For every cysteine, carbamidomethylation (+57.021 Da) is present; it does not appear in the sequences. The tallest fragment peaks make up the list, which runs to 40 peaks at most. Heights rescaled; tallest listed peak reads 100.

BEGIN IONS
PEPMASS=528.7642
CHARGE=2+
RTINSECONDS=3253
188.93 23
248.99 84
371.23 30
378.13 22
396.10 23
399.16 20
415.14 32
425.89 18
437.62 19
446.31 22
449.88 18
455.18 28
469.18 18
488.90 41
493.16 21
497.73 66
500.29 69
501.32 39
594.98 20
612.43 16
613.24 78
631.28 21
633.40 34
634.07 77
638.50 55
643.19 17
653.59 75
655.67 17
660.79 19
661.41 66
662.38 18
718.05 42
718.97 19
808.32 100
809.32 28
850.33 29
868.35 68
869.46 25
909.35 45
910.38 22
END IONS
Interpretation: TSGSKSIFTE
Confidence: highly likely
Formula: C45H73N11O18
Bond coverage: 4 of 9
Residues whose order the peaks leave open: T1-S2, G3-I7
Annotated peaks:
248.99,y2+
396.10,y3+
868.35,y8+
188.93,b2+
808.32,b8+
909.35,b9+
455.18,b9++
378.13,y3-H2O+
850.33,y8-H2O+
469.18,y9-H2O++
643.19,b7-H2O+
809.32,b8+ iso1
869.46,y8+ iso1
910.38,b9+ iso1

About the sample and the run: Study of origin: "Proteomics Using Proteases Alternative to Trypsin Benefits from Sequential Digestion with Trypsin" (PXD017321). The biological material was derived from Schizosaccharomyces pombe OY26. Instrument: LTQ Orbitrap Elite (fragmentation by CID). The fragment scans are low resolution (about ±0.5 m/z).